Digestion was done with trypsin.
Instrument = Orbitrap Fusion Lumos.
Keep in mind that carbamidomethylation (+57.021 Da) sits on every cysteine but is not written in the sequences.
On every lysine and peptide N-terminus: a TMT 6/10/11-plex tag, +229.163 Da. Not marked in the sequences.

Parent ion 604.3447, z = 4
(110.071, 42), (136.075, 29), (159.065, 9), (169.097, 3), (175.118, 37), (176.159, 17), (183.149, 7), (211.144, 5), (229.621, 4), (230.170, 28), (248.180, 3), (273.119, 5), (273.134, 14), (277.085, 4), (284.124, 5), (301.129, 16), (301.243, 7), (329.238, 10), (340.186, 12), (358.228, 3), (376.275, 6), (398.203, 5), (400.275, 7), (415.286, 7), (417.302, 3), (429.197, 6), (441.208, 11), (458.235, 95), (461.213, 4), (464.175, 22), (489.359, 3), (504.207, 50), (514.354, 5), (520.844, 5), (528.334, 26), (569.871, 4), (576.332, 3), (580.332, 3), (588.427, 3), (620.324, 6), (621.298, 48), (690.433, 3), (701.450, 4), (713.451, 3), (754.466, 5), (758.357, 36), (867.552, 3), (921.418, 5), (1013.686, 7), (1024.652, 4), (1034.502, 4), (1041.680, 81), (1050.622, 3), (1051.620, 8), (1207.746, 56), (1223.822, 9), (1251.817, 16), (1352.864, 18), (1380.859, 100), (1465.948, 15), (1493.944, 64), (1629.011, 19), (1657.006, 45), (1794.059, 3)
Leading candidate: VAQVGKPLELYHYPADR (0.99)
Modifications: only the fixed ones
Chemical formula: C106[13C]8H178N26[15N]2O29
Calculated monoisotopic mass: 2413.3524 Da
Precursor error: -1.1 ppm
Share of listed intensity explained: 78%
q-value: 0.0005
Measured neutral mass: 2413.350 Da
Order not shown by the fragments: V4-K6, P14-D16
Peak annotations: {"110.071": "Imm-H", "136.075": "Imm-Y", "169.097": "int. PA", "175.118": "y_1", "183.149": "int. PL-CO", "211.144": "int. PL", "229.621": "y_4(2+)", "230.170": "tag ion", "273.119": "y_2-NH3", "273.134": "int. YH-CO", "284.124": "int. PAD", "301.129": "int. YH", "301.243": "a_1", "329.238": "b_1", "340.186": "int. PLE", "400.275": "b_2", "415.286": "int. GK", "441.208": "y_4-NH3", "458.235": "y_4", "461.213": "y_7(2+)", "514.354": "int. VGK", "528.334": "b_3", "569.871": "b_7(2+)", "621.298": "y_5", "758.357": "y_6", "921.418": "y_7", "1013.686": "a_6", "1024.652": "b_6-NH3", "1034.502": "y_8", "1041.680": "b_6", "1223.822": "a_8", "1251.817": "b_8", "1352.864": "a_9", "1380.859": "b_9", "1465.948": "a_10", "1493.944": "b_10", "1629.011": "a_11", "1657.006": "b_11", "1794.059": "b_12"}